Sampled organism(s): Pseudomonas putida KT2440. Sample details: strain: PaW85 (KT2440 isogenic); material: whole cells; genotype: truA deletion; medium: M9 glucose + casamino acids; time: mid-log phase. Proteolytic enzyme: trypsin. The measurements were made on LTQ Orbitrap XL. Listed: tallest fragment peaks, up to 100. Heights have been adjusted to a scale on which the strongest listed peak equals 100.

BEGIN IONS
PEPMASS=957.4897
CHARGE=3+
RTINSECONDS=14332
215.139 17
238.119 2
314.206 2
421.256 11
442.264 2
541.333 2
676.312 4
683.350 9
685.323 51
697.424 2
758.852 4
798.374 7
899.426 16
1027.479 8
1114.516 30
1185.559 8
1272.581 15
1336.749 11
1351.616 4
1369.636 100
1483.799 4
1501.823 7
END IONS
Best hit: TLVQVGVKEIEASFPSASQTDFDFVR
Match probability: 99%
Molecular formula: C129H200N32O42
Monoisotopic mass: 2869.4498 Da
Matched intensity: 99%
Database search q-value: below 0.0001
Organism: Pseudomonas putida
Observed mass: 2869.447 Da
Residues whose order the peaks leave open: T1-L2, G6-V7, K8-S13, F22-D23, F24-R26
Assigned peaks: b2+ 215.14, b3+ 314.21, y3+ 421.26, b4+ 442.26, b5+ 541.33, y12-H2O++ 676.31, y5+ 683.35, y12++ 685.32, b7+ 697.42, y13++ 758.85, y6+ 798.37, y7+ 899.43, y8+ 1027.48, y9+ 1114.52, y10+ 1185.56, y11+ 1272.58, b13-H2O+ 1336.75, y12-H2O+ 1351.62, y12+ 1369.64, b14-H2O+ 1483.80, b14+ 1501.82